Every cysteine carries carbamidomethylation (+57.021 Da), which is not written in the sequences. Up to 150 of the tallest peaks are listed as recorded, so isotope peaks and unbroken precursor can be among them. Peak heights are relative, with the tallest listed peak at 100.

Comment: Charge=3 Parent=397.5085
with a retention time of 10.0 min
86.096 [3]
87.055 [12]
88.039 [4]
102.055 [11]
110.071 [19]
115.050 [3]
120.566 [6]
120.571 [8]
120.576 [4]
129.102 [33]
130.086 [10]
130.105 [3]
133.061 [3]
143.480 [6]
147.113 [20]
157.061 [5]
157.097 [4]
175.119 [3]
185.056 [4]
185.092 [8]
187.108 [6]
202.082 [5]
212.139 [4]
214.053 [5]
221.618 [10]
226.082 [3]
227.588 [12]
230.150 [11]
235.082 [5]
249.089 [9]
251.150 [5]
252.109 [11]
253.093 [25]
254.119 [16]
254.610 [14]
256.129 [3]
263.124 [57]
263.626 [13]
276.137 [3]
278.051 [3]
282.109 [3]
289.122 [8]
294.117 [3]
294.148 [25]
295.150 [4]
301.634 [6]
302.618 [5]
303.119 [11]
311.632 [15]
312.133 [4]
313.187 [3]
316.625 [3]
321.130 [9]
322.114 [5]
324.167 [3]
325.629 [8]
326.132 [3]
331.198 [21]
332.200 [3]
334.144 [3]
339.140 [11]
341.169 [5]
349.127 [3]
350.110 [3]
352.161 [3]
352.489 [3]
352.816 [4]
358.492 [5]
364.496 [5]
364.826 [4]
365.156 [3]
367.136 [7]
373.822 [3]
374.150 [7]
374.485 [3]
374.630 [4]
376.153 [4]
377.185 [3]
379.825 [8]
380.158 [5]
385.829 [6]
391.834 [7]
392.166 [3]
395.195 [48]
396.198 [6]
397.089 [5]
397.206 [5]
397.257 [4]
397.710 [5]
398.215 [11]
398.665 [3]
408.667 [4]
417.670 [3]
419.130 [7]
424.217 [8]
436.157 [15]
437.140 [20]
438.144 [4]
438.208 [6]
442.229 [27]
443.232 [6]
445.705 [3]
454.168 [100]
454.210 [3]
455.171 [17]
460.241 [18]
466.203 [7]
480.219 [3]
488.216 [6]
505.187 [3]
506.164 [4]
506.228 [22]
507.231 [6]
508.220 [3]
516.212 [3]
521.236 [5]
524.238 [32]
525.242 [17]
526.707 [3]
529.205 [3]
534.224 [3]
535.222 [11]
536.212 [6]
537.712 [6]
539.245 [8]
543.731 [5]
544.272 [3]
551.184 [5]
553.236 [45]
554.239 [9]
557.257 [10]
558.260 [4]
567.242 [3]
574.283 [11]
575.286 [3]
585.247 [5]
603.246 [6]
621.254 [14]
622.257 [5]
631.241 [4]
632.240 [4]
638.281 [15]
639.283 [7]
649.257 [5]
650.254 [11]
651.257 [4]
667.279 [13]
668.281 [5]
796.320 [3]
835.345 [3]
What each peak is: 147.113 y1 +K; 294.148 y2 +M(ox); 395.195 y3 +T; 524.238 y4 +E; 638.281 y5 +N; 202.082 b2 +SN; 339.140 b3 +H; 454.168 b4 +D; 227.588 b4^2; 553.236 b5 +V; 667.279 b6 +N; 334.144 b6^2; 796.320 b7 +E; 129.102 y1-H2O; 130.086 y1-NH3; 230.150 y2-CH4SO; 276.137 y2-H2O; 331.198 y3-CH4SO; 377.185 y3-H2O; 460.241 y4-CH4SO; 506.228 y4-H2O; 574.283 y5-CH4SO; 621.254 y5-NH3; 835.345 y7-NH3; 543.731 y9-NH3^2; 185.056 b2-NH3; 321.130 b3-H2O; 322.114 b3-NH3; 436.157 b4-H2O; 437.140 b4-NH3; 535.222 b5-H2O; 536.212 b5-NH3; 650.254 b6-NH3; 325.629 b6-NH3^2; 525.242 a5; 639.283 a6; 391.834 p-NH3^3; 249.089 internal TM(ox); 252.109 internal NH; 253.093 internal HD; 352.161 internal HDV; 367.136 internal NHD; 466.203 internal NHDV; 87.055 immonium N; 88.039 immonium D; 102.055 immonium E; 110.071 immonium H; 130.105 y1-H2O M+1; 295.150 y2 M+1; 326.132 b6-NH3^2 M+1; 332.200 y3-CH4SO M+1; 392.166 p-NH3^3 M+1; 396.198 y3 M+1; 438.144 b4-NH3 M+1; 455.171 b4 M+1; 507.231 y4-H2O M+1; 554.239 b5 M+1; 575.286 y5-CH4SO M+1; 622.257 y5-NH3 M+1; 651.257 b6-NH3 M+1; 668.281 b6 M+1
Top candidate: SNHDVNETM(ox)K (secure, 99%)
Modifications: oxidation on M9
Matched intensity: 60%
Organism: Caenorhabditis elegans
Precursor neutral mass: 1189.504 Da

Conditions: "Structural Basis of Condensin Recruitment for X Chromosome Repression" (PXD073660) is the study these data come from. The analysed material came from Caenorhabditis elegans. The sample: treatment: BS3 cross-linking; dose: 0.5 mM BS3; extract: in-gel trypsin digest of cross-linked bands. Cleaved with trypsin. Instrument = Orbitrap Ascend.